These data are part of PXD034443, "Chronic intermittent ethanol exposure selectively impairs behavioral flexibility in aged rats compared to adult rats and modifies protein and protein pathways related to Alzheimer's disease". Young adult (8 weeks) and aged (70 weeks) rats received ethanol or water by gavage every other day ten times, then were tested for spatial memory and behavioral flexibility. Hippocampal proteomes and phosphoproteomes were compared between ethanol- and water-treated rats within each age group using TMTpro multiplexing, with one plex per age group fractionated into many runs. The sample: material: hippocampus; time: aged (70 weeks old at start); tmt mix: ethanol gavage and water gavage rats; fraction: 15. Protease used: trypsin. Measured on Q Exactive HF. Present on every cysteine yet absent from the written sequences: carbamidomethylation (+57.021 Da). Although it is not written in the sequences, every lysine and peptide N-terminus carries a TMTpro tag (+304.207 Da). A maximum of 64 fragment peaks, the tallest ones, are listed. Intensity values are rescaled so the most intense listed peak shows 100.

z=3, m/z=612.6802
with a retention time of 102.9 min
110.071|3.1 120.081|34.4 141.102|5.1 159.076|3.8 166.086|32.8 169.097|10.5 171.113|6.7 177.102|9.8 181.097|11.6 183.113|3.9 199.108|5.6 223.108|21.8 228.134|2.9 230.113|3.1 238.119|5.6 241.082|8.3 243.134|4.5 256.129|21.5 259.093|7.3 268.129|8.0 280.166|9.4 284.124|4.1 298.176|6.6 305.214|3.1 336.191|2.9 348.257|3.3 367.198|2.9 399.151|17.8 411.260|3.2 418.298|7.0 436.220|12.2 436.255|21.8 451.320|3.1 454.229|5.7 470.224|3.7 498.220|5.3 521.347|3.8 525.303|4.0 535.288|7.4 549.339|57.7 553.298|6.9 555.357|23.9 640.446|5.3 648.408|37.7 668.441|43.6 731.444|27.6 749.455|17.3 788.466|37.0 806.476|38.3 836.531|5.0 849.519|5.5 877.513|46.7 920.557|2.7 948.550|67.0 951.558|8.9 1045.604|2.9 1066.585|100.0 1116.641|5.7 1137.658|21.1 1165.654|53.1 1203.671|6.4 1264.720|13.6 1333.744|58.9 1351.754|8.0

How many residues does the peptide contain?
A total of 16 residues.

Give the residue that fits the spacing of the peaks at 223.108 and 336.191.
Gap: 113.083 | Match: leucine or isoleucine (L/I) | Residue mass: 113.084

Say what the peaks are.
Imm-F = 120.081; int(AP-CO) = 141.102; int(TG) = 159.076; y1 = 166.086; int(AP) = 169.097; int(LG) = 171.113; int(PT-H2O) = 181.097; int(PT) = 199.108; y2 = 223.108; int(TGA) = 230.113; int(PAS-H2O) = 238.119; int(PAS) = 256.129; int(PTV-H2O) = 280.166; int(PTV) = 298.176; intact tag = 305.214; y3 = 336.191; int(PTVL) = 411.260; b1 = 436.255; int(PASPT) = 454.229; a2 = 521.347; b2 = 549.339; int(PASPTV) = 553.298; b3 = 648.408; b4-H2O = 731.444; b4 = 749.455; b5-H2O = 788.466; b5 = 806.476; a6 = 849.519; b6 = 877.513; a7 = 920.557; b7 = 948.550; b8 = 1045.604; b9 = 1116.641; b10 = 1203.671

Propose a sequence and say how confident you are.
- MIVTGAAPASPTVLGF [0.99]

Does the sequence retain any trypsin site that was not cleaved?
Missed sites: 0.

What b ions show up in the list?
b1, b2, b3, b4, b5, b6, b7, b8, b9 and b10.

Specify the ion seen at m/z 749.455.
m/z 749.455 represents b4, namely the first 4 residues (MIVT), charge 1+.